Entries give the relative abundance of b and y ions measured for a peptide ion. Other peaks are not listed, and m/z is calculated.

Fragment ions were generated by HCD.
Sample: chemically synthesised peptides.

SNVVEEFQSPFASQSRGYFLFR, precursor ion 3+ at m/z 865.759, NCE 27
    175.119|7 = y1
    202.082|90 = b2
    301.151|73 = b3
    400.219|13 = b4
    529.262|7 = b5
    630.828|3 = y10++
    658.304|5 = b6
    666.346|5 = y11++
    788.407|37 = y13++
    802.425|3 = y6
    805.373|3 = b7
    831.923|48 = y14++
    895.952|43 = y15++
    969.487|48 = y16++
    1034.008|58 = y17++
    1081.003|3 = b19++
    1098.529|100 = y18++
    1148.063|73 = y19++
    1197.598|8 = y20++

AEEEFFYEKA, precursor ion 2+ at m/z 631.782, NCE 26
    201.087|83 = b2
    218.150|29 = y2
    330.130|17 = b3
    347.193|17 = y3
    402.700|3 = y6++
    459.172|13 = b4
    510.256|39 = y4
    531.743|3 = y8++
    587.259|7 = b9++
    596.264|2 = y9++
    606.241|9 = b5
    657.324|39 = y5
    753.309|5 = b6
    804.393|45 = y6
    916.372|5 = b7
    933.435|39 = y7
    1062.478|100 = y8
    1173.510|5 = b9
    1191.520|5 = y9

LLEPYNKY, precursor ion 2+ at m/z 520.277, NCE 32
    227.175|80 = b2
    310.176|17 = y2
    342.671|15 = y5++
    356.218|9 = b3
    424.219|34 = y3
    587.282|11 = y4
    684.335|100 = y5
    813.378|25 = y6
    926.462|11 = y7

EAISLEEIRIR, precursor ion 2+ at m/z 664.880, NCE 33
    175.119|81 = y1
    201.087|95 = b2
    288.203|20 = y2
    314.171|23 = b3
    343.719|22 = y5++
    401.203|24 = b4
    408.240|8 = y6++
    444.304|9 = y3
    464.782|16 = y7++
    508.298|56 = y8++
    514.287|5 = b5
    557.388|41 = y4
    564.840|68 = y9++
    600.359|100 = y10++
    643.330|8 = b6
    686.431|30 = y5
    815.473|40 = y6
    928.557|25 = y7
    1015.589|71 = y8
    1041.557|27 = b9
    1128.674|5 = y9
    1154.642|18 = b10

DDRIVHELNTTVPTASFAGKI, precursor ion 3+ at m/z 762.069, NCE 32
    132.102|2 = y1
    260.197|12 = y2
    317.218|14 = y3
    368.690|48 = b6++
    387.162|7 = b3
    388.255|13 = y4
    433.212|100 = b7++
    446.250|25 = y9++
    489.754|44 = b8++
    500.246|8 = b4
    535.324|9 = y5
    546.775|75 = b9++
    597.299|26 = b10++
    599.315|34 = b5
    622.356|12 = y6
    647.823|11 = b11++
    693.393|10 = y7
    697.357|7 = b12++
    736.374|26 = b6
    794.441|9 = y8
    796.407|2 = b14++
    831.926|1 = b15++
    865.416|18 = b7
    875.442|2 = b16++
    891.493|82 = y9
    978.500|10 = b8
    990.562|8 = y10
    1091.609|6 = y11
    1092.543|6 = b9
    1192.657|3 = y12
    1294.639|2 = b11
    1306.700|3 = y13
    1393.707|4 = b12

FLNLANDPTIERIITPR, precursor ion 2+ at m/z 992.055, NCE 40
    175.119|11 = y1
    261.160|22 = b2
    272.172|12 = y2
    373.219|5 = y3
    375.203|26 = b3
    486.303|5 = y4
    488.287|2 = b4
    499.311|2 = y8++
    549.835|1 = y9++
    559.324|1 = b5
    598.362|100 = y10++
    599.388|7 = y5
    755.489|2 = y6
    861.979|2 = y15++
    1195.716|5 = y10

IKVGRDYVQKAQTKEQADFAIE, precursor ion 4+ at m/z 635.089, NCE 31
    148.060|100 = y1
    242.186|7 = b2
    261.145|18 = y2
    341.255|2 = b3
    466.272|2 = b8++
    530.301|5 = b9++
    594.348|6 = b10++
    625.015|2 = b16+++
    629.867|7 = b11++
    648.694|7 = b17+++
    669.404|2 = b6
    687.036|12 = b18+++
    693.896|6 = b12++
    736.059|12 = b19+++
    739.878|1 = y13++
    744.420|5 = b13++
    759.738|20 = b20+++
    803.907|2 = y14++
    808.468|2 = b14++
    872.989|3 = b15++
    931.536|3 = b8
    937.018|3 = b16++
    972.537|4 = b17++
    1030.050|4 = b18++
    1059.595|2 = b9
    1103.584|2 = b19++
    1139.103|9 = b20++

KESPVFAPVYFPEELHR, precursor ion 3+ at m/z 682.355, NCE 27
    175.119|8 = y1
    258.145|1 = b2
    312.178|3 = y2
    344.687|1 = b6++
    345.177|3 = b3
    380.205|12 = b7++
    390.704|63 = y6++
    425.262|4 = y3
    428.732|15 = b8++
    464.238|22 = y7++
    478.266|7 = b9++
    541.298|6 = b5
    545.769|6 = y8++
    554.305|8 = y4
    559.798|8 = b10++
    633.332|3 = b11++
    643.830|11 = y10++
    679.349|2 = y11++
    681.858|17 = b12++
    683.347|10 = y5
    688.366|11 = b6
    759.404|33 = b7
    780.400|100 = y6
    850.943|2 = y14++
    894.459|2 = y15++
    927.468|23 = y7
    955.525|27 = b9
    1090.532|15 = y8
    1118.588|22 = b10
    1189.600|2 = y9
    1265.656|6 = b11
    1286.653|4 = y10